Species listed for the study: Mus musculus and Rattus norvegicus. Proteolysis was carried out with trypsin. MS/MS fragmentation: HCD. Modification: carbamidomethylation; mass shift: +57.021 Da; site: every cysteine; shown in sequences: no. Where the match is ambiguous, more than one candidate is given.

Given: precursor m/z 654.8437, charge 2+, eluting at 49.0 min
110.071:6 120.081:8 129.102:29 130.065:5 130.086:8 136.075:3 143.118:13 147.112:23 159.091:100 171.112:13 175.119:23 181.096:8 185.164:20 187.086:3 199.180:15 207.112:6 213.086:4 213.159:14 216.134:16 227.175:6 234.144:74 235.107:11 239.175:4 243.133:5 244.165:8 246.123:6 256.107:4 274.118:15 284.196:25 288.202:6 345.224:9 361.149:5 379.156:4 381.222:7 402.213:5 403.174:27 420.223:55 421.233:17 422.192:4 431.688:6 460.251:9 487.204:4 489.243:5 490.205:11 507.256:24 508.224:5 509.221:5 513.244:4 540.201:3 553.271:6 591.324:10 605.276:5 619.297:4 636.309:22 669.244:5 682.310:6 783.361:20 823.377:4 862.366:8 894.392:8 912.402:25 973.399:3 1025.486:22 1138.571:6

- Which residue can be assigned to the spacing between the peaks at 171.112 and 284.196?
  It works out to 113.084, which fits leucine or isoleucine (L/I) (residue mass 113.084).

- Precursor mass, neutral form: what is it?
  By the relation M = (m/z − 1.00728) × 2, M is 1307.673 Da.

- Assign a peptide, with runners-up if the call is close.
  GIIIETEGDHPK
Reliability: 0.99

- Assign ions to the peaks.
  110.07 [imm. H], 129.10 [y1-H2O+], 130.09 [y1-NH3+], 143.12 [a2+], 147.11 [y1+], 171.11 [b2+], 244.17 [y2+], 284.20 [b3+], 381.22 [y3+], 513.24 [y9++], 553.27 [y5+], 682.31 [y6+], 783.36 [y7+], 894.39 [y8-H2O+], 912.40 [y8+], 1025.49 [y9+], 1138.57 [y10+]